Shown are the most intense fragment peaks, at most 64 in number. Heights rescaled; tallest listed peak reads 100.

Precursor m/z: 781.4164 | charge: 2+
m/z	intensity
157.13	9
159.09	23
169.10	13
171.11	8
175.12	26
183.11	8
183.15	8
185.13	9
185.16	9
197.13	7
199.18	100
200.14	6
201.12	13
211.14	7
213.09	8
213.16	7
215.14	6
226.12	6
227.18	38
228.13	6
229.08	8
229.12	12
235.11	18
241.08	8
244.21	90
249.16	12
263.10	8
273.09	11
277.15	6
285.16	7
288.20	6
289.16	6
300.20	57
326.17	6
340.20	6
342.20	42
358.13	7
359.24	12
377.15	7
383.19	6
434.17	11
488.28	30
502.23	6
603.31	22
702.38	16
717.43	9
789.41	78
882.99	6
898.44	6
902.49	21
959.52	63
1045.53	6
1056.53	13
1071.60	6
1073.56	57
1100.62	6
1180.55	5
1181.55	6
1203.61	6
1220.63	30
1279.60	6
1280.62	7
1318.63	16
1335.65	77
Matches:
  LIDFNGLSVDEALR 0.99
Modifications: none; Formula: C69H112N18O23; Bond coverage: 12 of 13; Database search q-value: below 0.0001; Source protein: Sec7 domain protein (EHI_048270, C4M4B7); Residues: 704-717; Precursor neutral mass: 1560.818 Da
Peak labels: 175.12 is y1, 288.20 is y2, 359.24 is y3, 488.28 is y4, 702.38 is y6, 789.41 is y7, 902.49 is y8, 1073.56 is y10, 1220.63 is y11, 1335.65 is y12, 227.18 is b2, 342.20 is b3, 603.31 is b5, 959.52 is b9, 1318.63 is y12-NH3, 1056.53 is b10-H2O, 199.18 is a2, 157.13 is internal AL-CO, 171.11 is internal GL, 183.11 is internal LS-H2O, 185.13 is internal AL, 201.12 is internal LS, 229.12 is internal ID, 235.11 is internal DF-CO, 263.10 is internal DF, 285.16 is internal NGL, 377.15 is internal DFN, 434.17 is internal DFNG

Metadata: The biological source of the sample is Entamoeba histolytica HM-1:IMSS. Conditions of this sample: strain: HM-1:IMSS; material: trophozoites; genotype: empty vector (pEhEx-HA mock); treatment: DSP crosslinking; medium: BIS medium; extract: anti-HA co-immunoprecipitation eluate. Protein digestion was performed with trypsin. Recorded on Orbitrap Fusion Lumos.